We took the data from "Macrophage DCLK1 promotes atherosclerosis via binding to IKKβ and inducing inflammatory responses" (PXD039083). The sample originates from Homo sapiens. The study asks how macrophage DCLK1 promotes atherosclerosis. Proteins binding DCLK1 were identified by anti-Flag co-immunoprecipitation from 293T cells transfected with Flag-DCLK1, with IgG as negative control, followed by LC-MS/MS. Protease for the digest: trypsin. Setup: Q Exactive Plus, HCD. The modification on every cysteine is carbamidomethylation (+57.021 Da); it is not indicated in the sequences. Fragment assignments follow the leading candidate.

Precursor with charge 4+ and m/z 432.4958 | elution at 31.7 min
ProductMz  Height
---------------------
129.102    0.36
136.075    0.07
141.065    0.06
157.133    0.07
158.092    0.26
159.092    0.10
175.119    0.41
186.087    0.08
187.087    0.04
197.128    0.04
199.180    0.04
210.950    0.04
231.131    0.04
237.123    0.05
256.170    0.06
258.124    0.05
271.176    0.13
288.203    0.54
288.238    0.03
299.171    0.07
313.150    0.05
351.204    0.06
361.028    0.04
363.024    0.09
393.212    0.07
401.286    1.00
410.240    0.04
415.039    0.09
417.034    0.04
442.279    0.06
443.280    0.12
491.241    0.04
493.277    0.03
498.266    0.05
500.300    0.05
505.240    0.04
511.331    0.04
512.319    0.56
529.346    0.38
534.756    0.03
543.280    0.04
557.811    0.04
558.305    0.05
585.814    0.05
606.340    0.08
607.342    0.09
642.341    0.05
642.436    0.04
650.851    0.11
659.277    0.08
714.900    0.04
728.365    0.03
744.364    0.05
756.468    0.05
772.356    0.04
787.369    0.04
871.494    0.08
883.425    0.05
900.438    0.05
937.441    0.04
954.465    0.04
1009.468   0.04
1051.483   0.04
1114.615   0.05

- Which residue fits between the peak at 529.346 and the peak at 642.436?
  The gap amounts to 113.090; the matching residue is leucine or isoleucine (L/I) at residue mass 113.084.

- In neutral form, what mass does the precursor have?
  Subtract 1.00728 from the m/z and multiply the result by 4: 1725.954 Da.

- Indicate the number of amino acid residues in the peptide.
  A total of 14 residues.

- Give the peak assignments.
  175.119,y1
288.203,y2
401.286,y3
529.346,y4
642.436,y5
756.468,y6
871.494,y7
500.300,y8++
1114.615,y9
557.811,y9++
650.851,y10++
714.900,y11++
186.087,b2
299.171,b3
728.365,b6
543.280,b9++
511.331,y4-H2O
512.319,y4-NH3
642.341,y10-NH3++
410.240,b4-NH3
954.465,b8-NH3
534.756,b9-NH3++
158.092,a2
271.176,a3
558.305,KWDK internal
159.092,imm(W)

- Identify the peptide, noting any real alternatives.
  NALKWDKDNLQILR
Confidence: 99%
Alternative assignments: none

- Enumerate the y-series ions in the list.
  y1, y2, y3, y4, y5, y6, y7, y8, y9, y10 and y11.

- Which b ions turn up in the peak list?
  b2, b3, b6 and b9.

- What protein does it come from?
  N-alpha-acetyltransferase 15, NatA auxiliary subunit (NAA15, Q9BXJ9), residues 105 to 118.

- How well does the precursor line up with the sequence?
  We calculate m/z 432.4954, so the error is +0.9 ppm.